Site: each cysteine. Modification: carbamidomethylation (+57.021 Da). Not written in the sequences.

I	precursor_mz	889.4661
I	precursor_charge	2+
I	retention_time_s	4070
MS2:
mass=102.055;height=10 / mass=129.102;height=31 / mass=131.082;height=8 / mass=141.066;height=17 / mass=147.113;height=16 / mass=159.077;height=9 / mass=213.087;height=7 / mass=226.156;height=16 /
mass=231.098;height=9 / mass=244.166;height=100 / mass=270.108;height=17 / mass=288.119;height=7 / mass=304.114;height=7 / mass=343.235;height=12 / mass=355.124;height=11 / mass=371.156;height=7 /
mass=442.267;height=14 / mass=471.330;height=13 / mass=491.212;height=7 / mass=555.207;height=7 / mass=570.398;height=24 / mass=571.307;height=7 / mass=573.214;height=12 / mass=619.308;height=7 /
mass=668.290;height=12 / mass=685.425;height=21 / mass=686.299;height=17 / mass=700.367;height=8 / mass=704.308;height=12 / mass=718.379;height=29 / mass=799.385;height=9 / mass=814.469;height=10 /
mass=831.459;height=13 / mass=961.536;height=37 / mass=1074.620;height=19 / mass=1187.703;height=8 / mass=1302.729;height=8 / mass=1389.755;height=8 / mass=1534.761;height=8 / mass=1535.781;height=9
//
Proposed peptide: GTETSDLIFEN(deam)VKVPK
ID confidence: confident
Elemental formula: C79H128N18O28 | Precursor error: +1.7 ppm | Matched intensity: 83% | Bonds covered: 14 of 15 | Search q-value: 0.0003 | Taxon: Clostridioides difficile | Measured neutral mass: 1776.918 Da
Peaks accounted for:
102.055 imm. E
129.102 y1-18
131.082 a2
141.066 b2-18
147.113 y1
159.077 b2
213.087 internal TE-18
226.156 y2-18
231.098 internal TE
244.166 y2
270.108 b3-18
288.119 b3
304.114 internal TSD
343.235 y3
371.156 b4-18
442.267 internal N(deam)VKV
471.330 y4
491.212 internal FEN(deam)V
570.398 y5
573.214 b6-18
685.425 y6
686.299 b7-18
704.308 b7
799.385 b8-18
814.469 y7
961.536 y8
1074.620 y9
1187.703 y10
1302.729 y11
1389.755 y12
1534.761 b14

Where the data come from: The analysed material came from Clostridioides difficile 630. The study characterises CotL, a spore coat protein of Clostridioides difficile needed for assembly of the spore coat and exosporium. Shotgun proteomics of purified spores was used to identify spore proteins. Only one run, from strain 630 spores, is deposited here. Conditions of this sample: strain: 630; material: spores; extract: total spore proteins, urea 8 M. The digesting enzyme was trypsin. Setup: Q Exactive HF, HCD.